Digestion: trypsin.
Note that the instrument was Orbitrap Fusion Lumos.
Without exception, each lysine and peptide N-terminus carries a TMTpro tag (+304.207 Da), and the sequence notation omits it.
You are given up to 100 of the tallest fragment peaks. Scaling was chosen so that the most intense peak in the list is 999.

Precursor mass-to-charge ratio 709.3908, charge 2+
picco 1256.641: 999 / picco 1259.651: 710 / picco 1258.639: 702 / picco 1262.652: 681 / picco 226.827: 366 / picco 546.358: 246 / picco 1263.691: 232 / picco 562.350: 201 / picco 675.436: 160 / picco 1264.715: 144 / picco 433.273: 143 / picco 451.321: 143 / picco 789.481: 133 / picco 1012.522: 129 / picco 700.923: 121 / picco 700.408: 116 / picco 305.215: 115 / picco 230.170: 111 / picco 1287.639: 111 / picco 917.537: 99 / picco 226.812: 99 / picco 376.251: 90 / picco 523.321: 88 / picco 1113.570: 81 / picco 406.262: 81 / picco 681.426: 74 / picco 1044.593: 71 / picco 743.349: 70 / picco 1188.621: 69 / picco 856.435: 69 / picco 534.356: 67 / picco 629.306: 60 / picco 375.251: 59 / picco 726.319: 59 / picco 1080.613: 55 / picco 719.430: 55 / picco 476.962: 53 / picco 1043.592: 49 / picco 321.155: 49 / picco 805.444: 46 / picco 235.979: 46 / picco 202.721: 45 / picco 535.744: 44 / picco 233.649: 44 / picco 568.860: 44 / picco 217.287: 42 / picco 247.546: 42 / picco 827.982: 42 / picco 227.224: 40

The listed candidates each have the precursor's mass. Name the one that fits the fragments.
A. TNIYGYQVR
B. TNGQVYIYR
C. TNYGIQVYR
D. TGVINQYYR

D
Matches (b and y ions) = 2 for A, 3 for B, 3 for C and 10 for D.

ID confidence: 99%
Matched peaks: 562.350 (b3), 675.436 (b4), 789.481 (b5), 1012.522 (y8), 305.215 (intact tag), 917.537 (b6), 406.262 (b1), 743.349 (y5), 856.435 (y6), 534.356 (a3), 629.306 (y4), 726.319 (y5-17), 1080.613 (b7), 321.155 (y2-17)